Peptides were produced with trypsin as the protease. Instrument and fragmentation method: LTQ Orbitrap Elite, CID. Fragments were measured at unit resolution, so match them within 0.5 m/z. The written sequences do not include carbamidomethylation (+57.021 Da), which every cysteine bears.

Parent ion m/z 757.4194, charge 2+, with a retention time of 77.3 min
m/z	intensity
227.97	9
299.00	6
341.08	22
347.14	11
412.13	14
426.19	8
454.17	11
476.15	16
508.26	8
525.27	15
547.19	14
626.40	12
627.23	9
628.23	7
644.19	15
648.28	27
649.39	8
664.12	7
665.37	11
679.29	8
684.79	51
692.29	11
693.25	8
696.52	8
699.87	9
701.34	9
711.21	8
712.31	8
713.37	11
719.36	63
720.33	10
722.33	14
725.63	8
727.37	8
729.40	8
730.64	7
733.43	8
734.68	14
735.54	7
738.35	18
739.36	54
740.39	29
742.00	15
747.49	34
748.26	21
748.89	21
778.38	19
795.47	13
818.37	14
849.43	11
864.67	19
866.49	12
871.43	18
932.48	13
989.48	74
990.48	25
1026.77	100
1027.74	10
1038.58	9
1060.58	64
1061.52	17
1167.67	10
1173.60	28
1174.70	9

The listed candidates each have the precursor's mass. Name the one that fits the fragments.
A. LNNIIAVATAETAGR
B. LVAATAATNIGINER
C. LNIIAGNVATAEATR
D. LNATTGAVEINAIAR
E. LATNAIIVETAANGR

C, namely LNIIAGNVATAEATR. Series b and y, matched ions: 4 for A, 2 for B, 21 for C, 4 for D and 3 for E.

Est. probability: 0.99
Marked peaks: 227.97 -> b2+, 341.08 -> b3+, 347.14 -> y3+, 426.19 -> a4+, 454.17 -> b4+, 476.15 -> y4+, 508.26 -> b5-NH3+, 525.27 -> b5+, 547.19 -> y5+, 648.28 -> y6+, 649.39 -> y6+ isotope, 679.29 -> b7-NH3+, 696.52 -> b7+, 701.34 -> y7-H2O+ or y14++, 719.36 -> y7+, 720.33 -> y7+ isotope, 778.38 -> b8-NH3+, 795.47 -> b8+, 818.37 -> y8+, 849.43 -> b9-NH3+, 866.49 -> b9+, 932.48 -> y9+, 989.48 -> y10+, 990.48 -> y10+ isotope, 1038.58 -> b11+, 1060.58 -> y11+, 1061.52 -> y11+ isotope, 1167.67 -> b12+, 1173.60 -> y12+, 1174.70 -> y12+ isotope